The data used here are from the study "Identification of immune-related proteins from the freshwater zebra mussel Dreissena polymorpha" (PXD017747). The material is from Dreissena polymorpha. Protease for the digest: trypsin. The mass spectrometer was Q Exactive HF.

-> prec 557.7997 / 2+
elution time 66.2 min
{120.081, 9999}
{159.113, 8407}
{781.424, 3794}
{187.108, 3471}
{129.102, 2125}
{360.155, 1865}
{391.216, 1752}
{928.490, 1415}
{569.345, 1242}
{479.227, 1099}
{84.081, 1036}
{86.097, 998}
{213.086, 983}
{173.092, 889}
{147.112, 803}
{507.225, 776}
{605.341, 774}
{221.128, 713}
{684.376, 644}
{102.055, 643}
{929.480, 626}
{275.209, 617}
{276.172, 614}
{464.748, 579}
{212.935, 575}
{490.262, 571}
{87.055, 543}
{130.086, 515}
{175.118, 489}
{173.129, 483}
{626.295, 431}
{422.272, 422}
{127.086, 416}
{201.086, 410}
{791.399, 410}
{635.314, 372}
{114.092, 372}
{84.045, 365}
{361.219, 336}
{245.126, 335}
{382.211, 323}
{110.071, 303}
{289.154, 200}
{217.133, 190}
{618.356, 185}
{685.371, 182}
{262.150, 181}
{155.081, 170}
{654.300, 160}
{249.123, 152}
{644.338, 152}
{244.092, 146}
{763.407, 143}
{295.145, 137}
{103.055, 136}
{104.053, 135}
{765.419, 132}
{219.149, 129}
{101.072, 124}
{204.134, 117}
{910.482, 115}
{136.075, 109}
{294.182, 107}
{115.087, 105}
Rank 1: SVFPDFFKK, 99%
Elemental formula: C56H79N11O13
Monoisotopic mass: 1113.5859 Da
Explained intensity: 75%
Measured neutral mass: 1113.585 Da
Residues the ladder does not order: S1-V2
Fragment assignments: y1 (147.112), y2 (275.209), y3 (422.272), y4 (569.345), y5 (684.376), y6 (781.424), y6²⁺ (391.216), y7 (928.490), y7²⁺ (464.748), b2 (187.108), y1-H2O (129.102), y1-NH3 (130.086), y6-H2O (763.407), y6-H2O²⁺ (382.211), y7-H2O (910.482), a2 (159.113), internal PD (213.086), internal FP-CO (217.133), internal FP (245.126), internal FK (276.172), internal FF (295.145), internal FPD (360.155), internal FPDF (507.225), internal PDFFK (635.314), K-NH3 immonium (84.081), F immonium (120.081)